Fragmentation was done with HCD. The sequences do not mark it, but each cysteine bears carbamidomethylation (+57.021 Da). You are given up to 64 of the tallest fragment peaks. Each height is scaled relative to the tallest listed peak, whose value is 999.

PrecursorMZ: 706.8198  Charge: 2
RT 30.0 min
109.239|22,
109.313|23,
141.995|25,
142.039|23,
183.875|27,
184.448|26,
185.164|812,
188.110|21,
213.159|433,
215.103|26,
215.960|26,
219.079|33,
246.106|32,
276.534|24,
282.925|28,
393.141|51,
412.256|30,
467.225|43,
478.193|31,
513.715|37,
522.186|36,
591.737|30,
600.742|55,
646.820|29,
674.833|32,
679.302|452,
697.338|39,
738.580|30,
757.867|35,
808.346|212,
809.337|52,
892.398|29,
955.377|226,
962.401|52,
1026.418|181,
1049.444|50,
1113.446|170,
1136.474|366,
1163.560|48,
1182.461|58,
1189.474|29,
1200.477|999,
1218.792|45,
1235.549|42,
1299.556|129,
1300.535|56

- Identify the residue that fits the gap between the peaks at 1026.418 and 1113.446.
  The separation is 87.028, consistent with serine (S) at residue mass 87.032.

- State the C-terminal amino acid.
  Y, that is, tyrosine.

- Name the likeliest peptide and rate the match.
  1. IVSSAM(+15.99)EPDREY 99%

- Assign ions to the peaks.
  a(2) = 185.164; b(2) = 213.159; AM(+15.99) internal = 219.079; SSA internal = 246.106; SSAM(+15.99) internal = 393.141; y(3) = 467.225; y(7)^2 = 478.193; y(8)^2 = 513.715; y(10)-H2O^2 = 591.737; y(10)^2 = 600.742; y(5) = 679.302; y(6) = 808.346; y(7) = 955.377; y(8) = 1026.418; y(9)-CH4SO = 1049.444; y(9) = 1113.446; y(10)-CH4SO = 1136.474; y(10)-H2O = 1182.461; y(10) = 1200.477; y(11)-CH4SO = 1235.549; y(11) = 1299.556

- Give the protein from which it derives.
  Complement factor H (CFH, P08603), residues 157 to 168.